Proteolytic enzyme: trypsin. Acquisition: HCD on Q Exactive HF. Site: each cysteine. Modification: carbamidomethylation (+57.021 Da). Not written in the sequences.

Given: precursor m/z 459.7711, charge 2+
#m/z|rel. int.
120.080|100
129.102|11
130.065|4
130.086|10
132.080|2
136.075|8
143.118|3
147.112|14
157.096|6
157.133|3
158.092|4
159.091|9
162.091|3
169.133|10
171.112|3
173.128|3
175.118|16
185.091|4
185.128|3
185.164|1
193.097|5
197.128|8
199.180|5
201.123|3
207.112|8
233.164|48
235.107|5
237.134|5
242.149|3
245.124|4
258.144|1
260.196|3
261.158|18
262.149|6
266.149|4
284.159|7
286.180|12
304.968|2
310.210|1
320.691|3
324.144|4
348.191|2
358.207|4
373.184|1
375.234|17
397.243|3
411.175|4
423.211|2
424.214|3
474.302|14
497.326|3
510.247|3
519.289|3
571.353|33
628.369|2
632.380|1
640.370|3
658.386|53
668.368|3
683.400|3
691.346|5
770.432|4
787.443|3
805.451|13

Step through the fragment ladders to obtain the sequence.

The precursor is at m/z 459.7711, its charge is 2+, and its neutral mass is 917.528 Da.

The y series goes from the C-terminus, and its starting value is water plus a proton (19.018):
y1 175.118: +156.100 = R
y2 262.149: +87.031 = S
y3 375.234: +113.085 = L/I
y4 474.302: +99.068 = V
y5 571.353: +97.051 = P
y6 658.386: +87.033 = S
y7 805.451: +147.065 = F
Remainder from the last y ion to MH+: 113.08 = L/I

b series (read from the N-terminus; start 1.007, a proton):
b2 261.158: +260.151 = perhaps F + L/I (order unknown)
b3 348.191: +87.033 = S

It matches LFSPVISR, which is 917.533 Da by calculation. The masses do not tell L from I, so that choice is not read from the ladders.

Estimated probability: 99%
Identified fragments:
y1+ +R: 175.118
y2+ +S: 262.149
y3+ +I: 375.234
y4+ +V: 474.302
y5+ +P: 571.353
y5++: 286.180
y6+ +S: 658.386
y7+ +F: 805.451
b2+ +LF: 261.158
b3+ +S: 348.191
y1-NH3+: 158.092
y2-NH3+: 245.124
y3-NH3+: 358.207
y6-H2O+: 640.370
y6-H2O++: 320.691
y7-H2O+: 787.443
a2+: 233.164
internal-SP-CO: 157.096
internal-PV-CO: 169.133
internal-IS-CO: 173.128
internal-SP: 185.091
internal-PV: 197.128
internal-IS: 201.123
internal-FS-CO: 207.112
internal-FS: 235.107
internal-SPV-H2O: 266.149
internal-SPV: 284.159
internal-PVI: 310.210
internal-SPVI: 397.243
immonium F: 120.080